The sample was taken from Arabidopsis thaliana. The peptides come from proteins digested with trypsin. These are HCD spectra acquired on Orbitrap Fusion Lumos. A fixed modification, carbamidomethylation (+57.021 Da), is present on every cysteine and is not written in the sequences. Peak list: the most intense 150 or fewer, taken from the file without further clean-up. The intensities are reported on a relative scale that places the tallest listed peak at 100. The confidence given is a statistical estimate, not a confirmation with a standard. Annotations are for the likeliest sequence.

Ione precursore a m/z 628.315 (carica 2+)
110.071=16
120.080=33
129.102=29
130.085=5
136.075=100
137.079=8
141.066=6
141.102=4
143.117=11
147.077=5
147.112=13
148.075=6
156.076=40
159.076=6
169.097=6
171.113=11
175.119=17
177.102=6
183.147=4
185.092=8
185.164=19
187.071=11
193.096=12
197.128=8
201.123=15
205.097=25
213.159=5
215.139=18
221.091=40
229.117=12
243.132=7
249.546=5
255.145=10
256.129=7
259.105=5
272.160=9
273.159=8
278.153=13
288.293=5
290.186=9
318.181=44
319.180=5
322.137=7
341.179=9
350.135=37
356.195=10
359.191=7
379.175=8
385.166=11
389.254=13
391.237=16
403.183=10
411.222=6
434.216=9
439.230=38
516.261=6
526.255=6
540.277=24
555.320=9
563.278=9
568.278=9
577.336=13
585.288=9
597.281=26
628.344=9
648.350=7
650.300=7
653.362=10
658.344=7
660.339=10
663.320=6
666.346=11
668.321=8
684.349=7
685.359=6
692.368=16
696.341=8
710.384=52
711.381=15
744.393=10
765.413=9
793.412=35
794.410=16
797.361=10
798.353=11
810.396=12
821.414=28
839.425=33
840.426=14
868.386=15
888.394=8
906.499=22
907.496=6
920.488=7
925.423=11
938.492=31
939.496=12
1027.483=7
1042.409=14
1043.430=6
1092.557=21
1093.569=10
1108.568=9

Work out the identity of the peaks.
129.102: y1-18, 130.085: y1-17, 136.075: Imm-Y, 137.079: Imm-Y isotope, 147.112: y1, 193.096: a2, 221.091: b2, 278.153: y2, 322.137: a3, 350.135: b3, 391.237: y3, 403.183: int(TDSV), 577.336: y5, 692.368: y6, 793.412: y7, 794.410: y7 isotope, 906.499: y8, 907.496: y8 isotope, 1092.557: y10, 1093.569: y10 isotope

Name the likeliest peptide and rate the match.
YGEITDSVIMK [99%]

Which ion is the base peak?
m/z 136.075: Imm-Y, the immonium ion of tyrosine.